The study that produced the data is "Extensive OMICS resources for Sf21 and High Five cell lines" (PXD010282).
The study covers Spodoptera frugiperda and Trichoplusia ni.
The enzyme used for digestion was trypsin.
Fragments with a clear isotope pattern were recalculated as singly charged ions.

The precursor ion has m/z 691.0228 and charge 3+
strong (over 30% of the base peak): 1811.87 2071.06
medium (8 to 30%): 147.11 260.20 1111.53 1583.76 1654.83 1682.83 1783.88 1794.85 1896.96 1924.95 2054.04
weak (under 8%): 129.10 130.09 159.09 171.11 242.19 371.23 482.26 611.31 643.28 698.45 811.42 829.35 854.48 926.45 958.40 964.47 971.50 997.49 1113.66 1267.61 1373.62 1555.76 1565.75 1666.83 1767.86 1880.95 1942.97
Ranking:
- NNREEWESTARPIVELK (confidence 0.99)
Modifications: none | Molecular formula: C89H143N27O30 | Intensity explained: 86% | Organism: Trichoplusia ni
Ions assigned: [(129.10, "y1-H2O"), (130.09, "y1-NH3"), (147.11, "y1"), (159.09, "imm(W)"), (242.19, "y2-H2O"), (260.20, "y2"), (371.23, "y3-H2O"), (643.28, "b5"), (698.45, "y6"), (958.40, "b7"), (1113.66, "y10"), (1373.62, "b11"), (1555.76, "a13"), (1565.75, "b13-H2O"), (1583.76, "b13"), (1654.83, "a14"), (1682.83, "b14"), (1783.88, "a15"), (1794.85, "b15-NH3"), (1811.87, "b15"), (1896.96, "a16"), (1924.95, "b16"), (2071.06, "p")]